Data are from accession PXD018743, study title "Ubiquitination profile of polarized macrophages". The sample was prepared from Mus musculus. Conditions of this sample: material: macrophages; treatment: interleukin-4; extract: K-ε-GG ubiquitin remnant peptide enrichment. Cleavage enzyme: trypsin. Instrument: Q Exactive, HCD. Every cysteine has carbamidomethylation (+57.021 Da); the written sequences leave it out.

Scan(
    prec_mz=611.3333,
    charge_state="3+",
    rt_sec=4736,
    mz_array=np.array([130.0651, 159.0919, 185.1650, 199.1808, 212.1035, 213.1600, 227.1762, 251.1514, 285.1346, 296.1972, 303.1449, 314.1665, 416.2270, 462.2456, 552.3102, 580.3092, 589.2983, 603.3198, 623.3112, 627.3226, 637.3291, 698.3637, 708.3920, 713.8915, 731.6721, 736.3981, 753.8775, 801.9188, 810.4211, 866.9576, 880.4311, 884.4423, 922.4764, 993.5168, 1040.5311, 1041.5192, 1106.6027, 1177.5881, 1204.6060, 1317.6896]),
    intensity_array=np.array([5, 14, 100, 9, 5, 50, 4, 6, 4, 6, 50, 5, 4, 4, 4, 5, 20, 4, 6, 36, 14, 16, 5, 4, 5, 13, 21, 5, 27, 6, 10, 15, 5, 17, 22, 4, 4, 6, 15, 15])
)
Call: VLLSLEHGVWAPNLHF - near certain, 99%
Modifications: none | Molecular formula: C88H130N22O21 | Theoretical neutral mass: 1830.9781 Da | Mass error: -0.0 ppm | Bonds covered: 10 of 15 | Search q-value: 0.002 | Taxon: Mus musculus | Measured neutral mass: 1830.978 Da | Cleavage: one end was not made by the enzyme | Order not fixed by the main ion series: S4-E6, G8-V9, P12-N13, H15-F16
Annotation:
159.0919 → immonium W
185.1650 → a2
199.1808 → internal-LL-CO
212.1035 → internal-PN
213.1600 → b2
227.1762 → internal-LL
251.1514 → internal-LH
285.1346 → y2-H2O
303.1449 → y2
314.1665 → y5++
416.2270 → y3
462.2456 → internal-PNLH
589.2983 → y10++
627.3226 → y5
698.3637 → y6
753.8775 → y13++
810.4211 → y14++
866.9576 → y15++
884.4423 → y7
1040.5311 → y9
1177.5881 → y10